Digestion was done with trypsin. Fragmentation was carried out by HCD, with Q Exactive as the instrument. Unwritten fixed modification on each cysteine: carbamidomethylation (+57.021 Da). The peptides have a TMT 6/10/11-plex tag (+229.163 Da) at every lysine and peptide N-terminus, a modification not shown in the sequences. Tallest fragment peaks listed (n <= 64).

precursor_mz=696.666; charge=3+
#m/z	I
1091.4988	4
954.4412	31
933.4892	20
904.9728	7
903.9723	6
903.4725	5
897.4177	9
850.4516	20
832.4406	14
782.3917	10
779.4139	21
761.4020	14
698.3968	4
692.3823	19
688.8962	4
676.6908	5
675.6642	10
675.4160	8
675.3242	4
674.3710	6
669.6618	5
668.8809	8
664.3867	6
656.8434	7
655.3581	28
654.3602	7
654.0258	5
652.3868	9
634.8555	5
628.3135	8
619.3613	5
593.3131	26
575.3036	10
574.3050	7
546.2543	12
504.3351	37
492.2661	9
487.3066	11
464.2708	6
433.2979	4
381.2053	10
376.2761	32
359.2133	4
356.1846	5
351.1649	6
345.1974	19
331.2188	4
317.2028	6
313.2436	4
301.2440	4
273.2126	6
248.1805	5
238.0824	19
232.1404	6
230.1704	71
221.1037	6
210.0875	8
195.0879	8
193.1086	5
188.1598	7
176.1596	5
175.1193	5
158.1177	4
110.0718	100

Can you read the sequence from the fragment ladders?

The precursor has m/z 696.666 and charge 3+, which gives a neutral mass of 2086.976 Da.

y series, read from the C-terminus, beginning at water plus a proton (19.018):
y1 376.2761: +357.2583 = K(+229.16)
y2 504.3351: +128.0590 = Q
y3 619.3613: +115.0262 = D
y4 782.3917: +163.0304 = M(+31.99)
y5 897.4177: +115.0260 = D
y6 954.4412: +57.0235 = G
y7 1091.4988: +137.0576 = H
Gap from the last y ion to MH+: 996.48 = a gap (residues unknown)

In the b series, reading runs from the N-terminus and begins at a proton (1.007):
b1 345.1974: +344.1901 = D with the terminal +229.16
b2 492.2661: +147.0687 = F
b3 593.3131: +101.0470 = T
b4 692.3823: +99.0692 = V
b5 779.4139: +87.0316 = S
b6 850.4516: +71.0377 = A

The complement of y 1091.4988 lies 147.04 from b 850.4516: M(+15.99)

DFTVSAM(+15.99)HGDM(+31.99)DQK, calculated mass 2086.971 Da, is the peptide that was matched.

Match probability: 90%
Fragment annotation:
  376.2761 y_1
  504.3351 y_2
  619.3613 y_3
  782.3917 y_4
  897.4177 y_5
  954.4412 y_6
  1091.4988 y_7
  546.2543 y_7(2+)
  345.1974 b_1
  492.2661 b_2
  593.3131 b_3
  692.3823 b_4
  779.4139 b_5
  850.4516 b_6
  487.3066 y_2-17
  575.3036 b_3-18
  674.3710 b_4-18
  761.4020 b_5-18
  832.4406 b_6-18
  933.4892 b_7-64
  317.2028 a_1
  464.2708 a_2
  664.3867 a_4
  195.0879 HG internal
  110.0718 Imm-H
  230.1704 tag ion